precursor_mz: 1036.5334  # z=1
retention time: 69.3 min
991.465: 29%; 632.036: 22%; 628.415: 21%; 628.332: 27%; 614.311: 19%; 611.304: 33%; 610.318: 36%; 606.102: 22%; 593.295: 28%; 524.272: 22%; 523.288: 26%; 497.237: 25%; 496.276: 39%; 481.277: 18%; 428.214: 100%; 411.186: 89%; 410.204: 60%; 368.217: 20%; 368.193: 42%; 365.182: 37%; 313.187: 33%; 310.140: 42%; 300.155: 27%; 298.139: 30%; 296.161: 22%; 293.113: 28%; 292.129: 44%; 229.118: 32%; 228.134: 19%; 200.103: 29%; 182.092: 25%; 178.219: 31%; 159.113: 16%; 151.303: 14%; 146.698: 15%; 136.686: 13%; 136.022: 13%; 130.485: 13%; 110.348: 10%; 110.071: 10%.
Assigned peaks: y2 +QY = 310.140, b2 +QA = 200.103, b3 +L = 313.187, b4 +D = 428.214, b6 +LS = 628.332, y2-H2O = 292.129, b4-H2O = 410.204, b4-NH3 = 411.186, b5-H2O = 523.288, b5-NH3 = 524.272, b6-H2O = 610.318, b6-NH3 = 611.304, int. VQ = 228.134, int. LD = 229.118, int. ALD = 300.155
Assignment: QALDLSVQY
Match probability: 99%
Alternatives: nothing close
Modifications: none; Precursor error: +2.4 ppm; Explained intensity: 52%; Backbone bonds with an ion: 5 of 8; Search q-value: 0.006; Protein match: Sialic acid-binding Ig-like lectin 11 (SIGLEC11, Q96RL6); Residues: 345-353; Species: Homo sapiens; Precursor neutral mass: 1035.526 Da

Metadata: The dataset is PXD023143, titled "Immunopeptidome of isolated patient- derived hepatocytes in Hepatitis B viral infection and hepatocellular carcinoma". Species sampled: Homo sapiens. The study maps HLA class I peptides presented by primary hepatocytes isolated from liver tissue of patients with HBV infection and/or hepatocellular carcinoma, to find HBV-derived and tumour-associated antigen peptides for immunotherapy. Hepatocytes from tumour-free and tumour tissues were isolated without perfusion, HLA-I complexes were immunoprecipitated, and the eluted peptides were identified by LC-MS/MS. Conditions of this sample: extract: HLA-I bound peptides (immunoprecipitation). Keep in mind that nobody digested this sample with a protease before measuring it. Peptides were fragmented with HCD and the spectra were recorded on Orbitrap Fusion Lumos.